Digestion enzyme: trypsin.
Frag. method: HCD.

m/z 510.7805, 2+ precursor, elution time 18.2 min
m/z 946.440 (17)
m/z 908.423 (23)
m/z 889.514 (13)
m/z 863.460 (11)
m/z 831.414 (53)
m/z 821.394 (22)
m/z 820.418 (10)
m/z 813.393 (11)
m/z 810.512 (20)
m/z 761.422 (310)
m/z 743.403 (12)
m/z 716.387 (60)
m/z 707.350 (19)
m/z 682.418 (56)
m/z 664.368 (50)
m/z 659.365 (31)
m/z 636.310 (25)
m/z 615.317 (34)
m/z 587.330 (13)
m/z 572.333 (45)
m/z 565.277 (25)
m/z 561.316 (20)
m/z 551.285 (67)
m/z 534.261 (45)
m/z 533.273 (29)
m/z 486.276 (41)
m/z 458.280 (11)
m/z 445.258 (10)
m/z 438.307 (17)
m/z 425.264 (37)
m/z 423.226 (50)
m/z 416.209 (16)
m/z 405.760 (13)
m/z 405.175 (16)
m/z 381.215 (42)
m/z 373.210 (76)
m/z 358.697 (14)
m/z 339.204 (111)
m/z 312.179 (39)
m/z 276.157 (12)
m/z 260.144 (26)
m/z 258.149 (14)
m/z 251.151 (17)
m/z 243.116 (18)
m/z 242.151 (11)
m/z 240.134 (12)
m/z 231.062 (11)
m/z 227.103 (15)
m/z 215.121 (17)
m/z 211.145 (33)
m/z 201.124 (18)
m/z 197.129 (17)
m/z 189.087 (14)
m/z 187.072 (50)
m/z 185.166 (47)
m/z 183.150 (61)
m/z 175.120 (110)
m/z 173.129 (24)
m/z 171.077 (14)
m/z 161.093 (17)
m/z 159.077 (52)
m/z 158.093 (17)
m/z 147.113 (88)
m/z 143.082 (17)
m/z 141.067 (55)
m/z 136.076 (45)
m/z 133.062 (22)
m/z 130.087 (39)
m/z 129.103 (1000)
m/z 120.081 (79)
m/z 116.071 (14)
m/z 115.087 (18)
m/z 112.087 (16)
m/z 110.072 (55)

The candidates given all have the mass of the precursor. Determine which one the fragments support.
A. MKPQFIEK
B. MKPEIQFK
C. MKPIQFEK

MKPIQFEK, candidate C.

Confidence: 0.99
Explained peaks: y1 at 147.113 | y2 at 276.157 | y3 at 423.226 | y4 at 551.285 | y5 at 664.368 | y6 at 761.422 | y6++ at 381.215 | y7 at 889.514 | y7++ at 445.258 | b2 at 260.144 | b6++ at 373.210 | y1-H2O at 129.103 | y1-NH3 at 130.087 | y2-H2O at 258.149 | y4-H2O at 533.273 | y4-NH3 at 534.261 | b2-NH3 at 243.116 | internal PIQ at 339.204 | internal PIQF at 486.276 | internal PIQFE at 615.317 | Imm-F at 120.081
Likely interfering peptide: ADDGSFLHR/2 at m/z 509.24, with y1 at 175.120 | b2 at 187.072 | y2 at 312.179 | y3 at 425.264 | y4 at 572.333 | y5 at 659.365 | y6 at 716.387 | y7 at 831.414 | y8 at 946.440